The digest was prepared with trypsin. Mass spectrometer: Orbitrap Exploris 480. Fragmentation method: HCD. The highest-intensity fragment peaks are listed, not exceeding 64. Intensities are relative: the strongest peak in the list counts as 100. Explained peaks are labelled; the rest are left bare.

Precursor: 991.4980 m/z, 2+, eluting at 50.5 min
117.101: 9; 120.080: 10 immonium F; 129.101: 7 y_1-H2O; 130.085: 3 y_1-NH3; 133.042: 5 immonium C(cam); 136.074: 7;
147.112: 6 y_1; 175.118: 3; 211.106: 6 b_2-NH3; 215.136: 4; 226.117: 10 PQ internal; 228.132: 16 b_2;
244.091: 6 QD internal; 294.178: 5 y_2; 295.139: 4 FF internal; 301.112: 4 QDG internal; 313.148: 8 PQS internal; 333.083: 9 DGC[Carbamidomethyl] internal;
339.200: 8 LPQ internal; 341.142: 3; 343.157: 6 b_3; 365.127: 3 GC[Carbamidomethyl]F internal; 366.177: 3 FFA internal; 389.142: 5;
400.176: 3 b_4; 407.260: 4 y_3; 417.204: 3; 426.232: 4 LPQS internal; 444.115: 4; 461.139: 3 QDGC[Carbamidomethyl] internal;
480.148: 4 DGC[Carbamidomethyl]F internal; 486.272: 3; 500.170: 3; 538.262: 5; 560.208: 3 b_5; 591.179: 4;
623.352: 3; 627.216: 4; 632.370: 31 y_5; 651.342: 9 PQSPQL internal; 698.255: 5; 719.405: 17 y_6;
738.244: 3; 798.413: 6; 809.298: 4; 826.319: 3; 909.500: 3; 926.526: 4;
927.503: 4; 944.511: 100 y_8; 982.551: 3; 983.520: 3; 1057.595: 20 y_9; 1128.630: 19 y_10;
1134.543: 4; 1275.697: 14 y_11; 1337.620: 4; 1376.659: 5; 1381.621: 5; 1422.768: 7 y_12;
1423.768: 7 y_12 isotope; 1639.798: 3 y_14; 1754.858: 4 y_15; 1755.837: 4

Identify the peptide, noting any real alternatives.
VQDGC[Carbamidomethyl]FFALPQSPQLFK
How sure: 99%
Also possible: none close

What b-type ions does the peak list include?
b2, b3, b4 and b5.

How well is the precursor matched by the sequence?
Calculation gives m/z 991.4957, hence an error of +2.4 ppm.

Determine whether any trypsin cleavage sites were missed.
It has none.

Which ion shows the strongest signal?
At m/z 944.511: y_8, corresponding to the last 8 residues (PQSPQLFK), charge 1+.